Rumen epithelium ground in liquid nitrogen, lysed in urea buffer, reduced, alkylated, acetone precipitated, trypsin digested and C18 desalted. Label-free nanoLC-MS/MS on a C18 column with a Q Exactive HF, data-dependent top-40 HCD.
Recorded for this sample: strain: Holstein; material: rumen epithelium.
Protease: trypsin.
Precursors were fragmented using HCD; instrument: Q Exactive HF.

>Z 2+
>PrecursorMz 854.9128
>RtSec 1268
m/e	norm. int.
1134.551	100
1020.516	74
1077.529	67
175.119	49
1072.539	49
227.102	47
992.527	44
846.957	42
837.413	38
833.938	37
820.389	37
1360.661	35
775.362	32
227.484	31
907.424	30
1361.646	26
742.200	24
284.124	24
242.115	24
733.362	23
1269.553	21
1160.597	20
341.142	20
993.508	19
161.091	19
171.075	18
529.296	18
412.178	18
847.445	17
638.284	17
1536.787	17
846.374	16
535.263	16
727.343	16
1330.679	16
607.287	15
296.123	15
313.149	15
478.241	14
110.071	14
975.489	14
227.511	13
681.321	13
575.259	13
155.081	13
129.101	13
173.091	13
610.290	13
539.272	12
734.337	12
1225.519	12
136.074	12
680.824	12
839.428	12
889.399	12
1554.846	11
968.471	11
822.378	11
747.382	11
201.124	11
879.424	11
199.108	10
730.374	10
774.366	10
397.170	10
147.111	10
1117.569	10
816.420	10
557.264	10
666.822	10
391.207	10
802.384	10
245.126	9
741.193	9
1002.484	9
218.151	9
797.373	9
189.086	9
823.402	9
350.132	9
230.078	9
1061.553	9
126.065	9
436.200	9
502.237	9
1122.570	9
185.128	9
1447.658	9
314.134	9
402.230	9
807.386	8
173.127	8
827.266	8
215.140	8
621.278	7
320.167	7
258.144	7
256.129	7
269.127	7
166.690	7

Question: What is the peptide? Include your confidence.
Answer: RYASGPTSSLGGPESTAA (confident, 99%)

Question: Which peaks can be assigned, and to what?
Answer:
136.074 → immonium Y
161.091 → y2
242.115 → internal-SGP
256.129 → internal-GPT
258.144 → internal-SLG
284.124 → internal-GPE
296.123 → internal-PES-H2O
313.149 → internal-ASGP
314.134 → internal-PES
320.167 → b2
341.142 → internal-GGPE
391.207 → b3
478.241 → b4
502.237 → b10-NH3++
535.263 → b5
539.272 → b11++
557.264 → y6-H2O
575.259 → y6
680.824 → b14++
681.321 → b14++ 13C
733.362 → b7
802.384 → y9
820.389 → b8
879.424 → a9
889.399 → b9-H2O
907.424 → b9
1002.484 → b10-H2O
1020.516 → b10
1077.529 → b11
1134.551 → b12
1360.661 → b14
1447.658 → b15

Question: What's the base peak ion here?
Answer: The peak at m/z 1134.551 is b12: the first 12 residues (RYASGPTSSLGG), charge 1+.